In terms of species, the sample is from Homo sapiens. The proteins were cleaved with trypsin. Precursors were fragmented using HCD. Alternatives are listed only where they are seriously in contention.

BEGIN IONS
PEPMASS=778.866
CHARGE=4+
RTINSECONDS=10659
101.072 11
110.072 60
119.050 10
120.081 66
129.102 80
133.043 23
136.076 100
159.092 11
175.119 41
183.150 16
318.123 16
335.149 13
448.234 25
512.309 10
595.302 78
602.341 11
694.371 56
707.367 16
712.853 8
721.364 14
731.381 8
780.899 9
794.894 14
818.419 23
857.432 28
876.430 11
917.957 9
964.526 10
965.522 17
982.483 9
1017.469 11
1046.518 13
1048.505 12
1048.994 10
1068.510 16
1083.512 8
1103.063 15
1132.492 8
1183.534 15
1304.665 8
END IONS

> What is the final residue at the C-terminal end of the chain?
Arginine, i.e. R.

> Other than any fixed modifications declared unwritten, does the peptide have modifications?
Yes. Modification entry: carbamidomethylation on C18 and carbamidomethylation on C23.

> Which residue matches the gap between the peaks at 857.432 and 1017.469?
The separation is 160.037, consistent with cysteine (C) with carbamidomethylation at residue mass 160.031.

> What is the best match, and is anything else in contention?
KFARLPEEEFGHFYTQDC[Carbamidomethyl]YVFLC[Carbamidomethyl]R (prob. 99%)

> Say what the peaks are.
- 101.072: imm(Q)
- 110.072: imm(H)
- 120.081: imm(F)
- 133.043: imm(C(cam))
- 136.076: imm(Y)
- 175.119: y1
- 318.123: y2-NH3
- 335.149: y2
- 448.234: y3
- 595.302: y4
- 694.371: y5
- 712.853: b12-NH3^2
- 721.364: b12^2
- 794.894: b13^2
- 857.432: y6
- 876.430: b14^2
- 917.957: b15-H2O^2
- 1017.469: y7
- 1048.505: b17^2
- 1132.492: y8
- 1304.665: b11

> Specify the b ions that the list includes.
b11, b12, b13, b14 and b17.

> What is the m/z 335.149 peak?
Ion: y2. m/z: 335.149. Corresponds to the last 2 residues (CR), charge 1+.

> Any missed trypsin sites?
Number missed: 2, directly after K1 and R4.

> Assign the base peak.
m/z 136.076 = imm(Y); the immonium ion of tyrosine.